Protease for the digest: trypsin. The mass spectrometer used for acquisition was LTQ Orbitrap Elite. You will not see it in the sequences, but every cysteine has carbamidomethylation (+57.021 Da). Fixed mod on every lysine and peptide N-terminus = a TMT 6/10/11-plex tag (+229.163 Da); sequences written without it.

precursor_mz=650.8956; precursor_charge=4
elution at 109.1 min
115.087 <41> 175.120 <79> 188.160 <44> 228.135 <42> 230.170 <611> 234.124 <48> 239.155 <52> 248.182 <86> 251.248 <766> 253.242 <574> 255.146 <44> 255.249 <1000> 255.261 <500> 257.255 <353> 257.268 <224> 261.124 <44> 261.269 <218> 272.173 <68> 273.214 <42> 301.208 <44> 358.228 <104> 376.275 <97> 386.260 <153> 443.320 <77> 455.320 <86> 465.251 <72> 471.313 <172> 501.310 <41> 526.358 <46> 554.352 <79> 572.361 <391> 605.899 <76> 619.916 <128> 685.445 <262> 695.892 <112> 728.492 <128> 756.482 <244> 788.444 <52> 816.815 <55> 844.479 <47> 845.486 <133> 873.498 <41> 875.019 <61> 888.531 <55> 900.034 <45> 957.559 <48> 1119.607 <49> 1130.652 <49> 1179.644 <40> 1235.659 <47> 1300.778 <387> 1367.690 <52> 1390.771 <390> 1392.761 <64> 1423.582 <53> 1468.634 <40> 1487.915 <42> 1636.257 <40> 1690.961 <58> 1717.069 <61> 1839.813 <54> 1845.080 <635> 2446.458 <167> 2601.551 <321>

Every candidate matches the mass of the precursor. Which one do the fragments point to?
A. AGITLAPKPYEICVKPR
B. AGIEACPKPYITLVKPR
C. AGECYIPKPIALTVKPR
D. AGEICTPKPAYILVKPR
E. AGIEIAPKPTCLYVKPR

AGITLAPKPYEICVKPR, candidate A. Matched b and y fragment ions: 16 for A, 6 for B, 5 for C, 5 for D and 6 for E.

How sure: very high, 99%
Fragment annotation: 175.120 y1, 272.173 y2, 728.492 y4, 888.531 y5, 501.310 y6(2+), 1130.652 y7, 1390.771 y9, 695.892 y9(2+), 1845.080 y11, 301.208 b1, 358.228 b2, 471.313 b3, 572.361 b4, 685.445 b5, 756.482 b6, 605.899 b8(2+), 255.146 y2-NH3, 554.352 b4-H2O, 273.214 a1, 443.320 a3, 1300.778 precursor(2+), 526.358 int APK, 844.479 int PKPYE, 957.559 int PKPYEI, 230.170 intact tag